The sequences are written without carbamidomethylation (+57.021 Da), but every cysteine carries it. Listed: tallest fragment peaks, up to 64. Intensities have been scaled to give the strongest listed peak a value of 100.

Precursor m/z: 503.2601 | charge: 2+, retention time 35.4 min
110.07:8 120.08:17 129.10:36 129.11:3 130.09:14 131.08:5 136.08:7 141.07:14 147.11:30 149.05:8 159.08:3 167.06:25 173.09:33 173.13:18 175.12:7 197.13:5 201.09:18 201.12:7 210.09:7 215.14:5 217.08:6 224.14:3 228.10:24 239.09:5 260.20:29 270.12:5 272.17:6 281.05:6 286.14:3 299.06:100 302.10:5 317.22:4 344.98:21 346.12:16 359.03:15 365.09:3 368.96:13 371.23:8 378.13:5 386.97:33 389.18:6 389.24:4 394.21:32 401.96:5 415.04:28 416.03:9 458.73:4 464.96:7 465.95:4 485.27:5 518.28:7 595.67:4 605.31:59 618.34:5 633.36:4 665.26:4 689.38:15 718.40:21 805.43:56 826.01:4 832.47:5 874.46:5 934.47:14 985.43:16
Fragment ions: {"y1": 147.11, "y2": 260.20, "y3": 389.24, "y4": 518.28, "y5": 605.31, "y6": 718.40, "y7": 805.43, "b2": 201.09, "y1-18": 129.10, "y1-17": 130.09, "y3-18": 371.23, "y7-18(2+)": 394.21, "y8-18": 874.46, "a2": 173.09, "SEE internal": 346.12}
Candidates:
* [Acetyl]-ASSLSEELK	0.99
Modifications: acetylation on the N-terminus
Elemental formula: C42H72N10O18
Calculated monoisotopic mass: 1004.5026 Da
Share of listed intensity explained: 41%
Bonds covered: 7 of 8
From protein: Kinetochore-associated protein DSN1 homolog (DSN1, Q9H410)
Location: 168-176
Taxon: Homo sapiens
Order not shown by the fragments: A1-S2

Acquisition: Derived from Homo sapiens. Proteins were cut into peptides with trypsin. Peptide fragmentation: HCD.